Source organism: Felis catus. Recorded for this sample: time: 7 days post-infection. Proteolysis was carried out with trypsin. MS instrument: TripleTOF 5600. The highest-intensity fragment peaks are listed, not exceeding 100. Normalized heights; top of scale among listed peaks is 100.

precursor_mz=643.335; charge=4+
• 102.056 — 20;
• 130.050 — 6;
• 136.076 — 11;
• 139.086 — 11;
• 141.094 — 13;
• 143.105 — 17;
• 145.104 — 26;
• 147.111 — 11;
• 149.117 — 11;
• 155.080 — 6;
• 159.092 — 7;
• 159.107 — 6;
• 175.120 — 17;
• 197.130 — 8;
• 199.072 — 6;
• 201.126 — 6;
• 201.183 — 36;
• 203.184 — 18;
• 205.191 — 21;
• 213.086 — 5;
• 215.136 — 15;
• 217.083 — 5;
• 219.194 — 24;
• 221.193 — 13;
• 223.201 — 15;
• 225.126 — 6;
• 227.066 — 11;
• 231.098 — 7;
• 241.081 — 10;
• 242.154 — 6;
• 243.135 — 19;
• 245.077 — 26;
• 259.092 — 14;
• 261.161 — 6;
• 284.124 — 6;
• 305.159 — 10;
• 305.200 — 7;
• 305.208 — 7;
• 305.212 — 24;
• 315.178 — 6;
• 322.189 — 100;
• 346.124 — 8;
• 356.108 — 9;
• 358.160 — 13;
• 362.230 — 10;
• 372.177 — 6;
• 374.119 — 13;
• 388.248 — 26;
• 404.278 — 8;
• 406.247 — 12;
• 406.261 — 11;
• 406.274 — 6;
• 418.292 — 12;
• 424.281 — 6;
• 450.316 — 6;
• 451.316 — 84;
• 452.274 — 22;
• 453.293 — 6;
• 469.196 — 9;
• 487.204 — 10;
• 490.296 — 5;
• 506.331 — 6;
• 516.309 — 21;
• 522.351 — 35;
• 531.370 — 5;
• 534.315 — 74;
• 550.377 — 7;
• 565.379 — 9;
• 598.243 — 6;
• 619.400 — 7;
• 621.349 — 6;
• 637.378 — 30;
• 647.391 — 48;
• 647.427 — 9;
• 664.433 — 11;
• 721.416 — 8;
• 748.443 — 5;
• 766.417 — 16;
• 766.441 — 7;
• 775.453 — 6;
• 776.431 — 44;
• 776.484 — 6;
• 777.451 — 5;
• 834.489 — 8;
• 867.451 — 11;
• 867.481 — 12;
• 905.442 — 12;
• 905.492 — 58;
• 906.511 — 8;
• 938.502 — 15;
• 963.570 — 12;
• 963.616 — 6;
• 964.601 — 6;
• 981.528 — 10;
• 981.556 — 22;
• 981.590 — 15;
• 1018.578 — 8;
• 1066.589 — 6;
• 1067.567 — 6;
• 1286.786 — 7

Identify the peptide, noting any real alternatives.
(+304.21)-TQLEELEDELQATEDAK(+304.21)
Assignment confidence: confident, 99%

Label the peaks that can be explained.
451.316 y1
522.351 y2
637.378 y3
766.417 y4
867.481 y5
938.502 y6
1066.589 y7
406.261 b1
534.315 b2
647.391 b3
776.431 b4
905.492 b5
1018.578 b6
516.309 b2-H2O
506.331 a2
619.400 a3
748.443 a4
346.124 internal TED
356.108 internal EDE-H2O
358.160 internal LED
374.119 internal EDE
305.212 tag ion

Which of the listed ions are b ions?
b1, b2, b3, b4, b5 and b6.

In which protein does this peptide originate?
Myosin heavy chain 10 (MYH10, A0ABI7Z1Y0), residues 1567 to 1583; the same sequence is also encoded elsewhere (other genes: 2).